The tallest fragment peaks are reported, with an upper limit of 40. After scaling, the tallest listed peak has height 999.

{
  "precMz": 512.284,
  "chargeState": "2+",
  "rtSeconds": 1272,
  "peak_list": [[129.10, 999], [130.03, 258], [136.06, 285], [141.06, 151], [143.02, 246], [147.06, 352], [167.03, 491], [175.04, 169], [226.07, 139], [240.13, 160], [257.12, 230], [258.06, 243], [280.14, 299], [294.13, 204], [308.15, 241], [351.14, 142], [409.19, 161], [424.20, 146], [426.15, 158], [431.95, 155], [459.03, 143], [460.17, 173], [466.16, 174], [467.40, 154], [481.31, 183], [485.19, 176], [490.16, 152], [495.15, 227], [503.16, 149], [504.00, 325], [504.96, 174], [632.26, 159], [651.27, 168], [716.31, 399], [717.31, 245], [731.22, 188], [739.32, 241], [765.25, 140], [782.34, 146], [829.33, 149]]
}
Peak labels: y1 = 147.06, y7 = 716.31, y8 = 829.33, b2 = 308.15, b3 = 409.19, b4 = 466.16, y1-H2O = 129.10, y2-H2O = 257.12, y2-NH3 = 258.06, b6-H2O = 632.26, a1 = 167.03, a2 = 280.14, p-H2O++ = 503.16
Putative IDs:
#1 H[+57.0215]LTGPSVQK (likely, 70%)
#2 [+57.0215]-HLTGPSVQK (unlikely, 15%)
The site of the modification is ambiguous.

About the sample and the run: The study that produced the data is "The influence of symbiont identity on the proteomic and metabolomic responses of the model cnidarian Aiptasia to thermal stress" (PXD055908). The sample is from Exaiptasia diaphana. The sample: material: host tissue fraction (symbionts removed). The proteins underwent trypsin digestion. The peptide ions were fragmented by HCD; the mass spectrometer was Orbitrap Fusion Lumos. The fragment scans are low resolution (about ±0.5 m/z).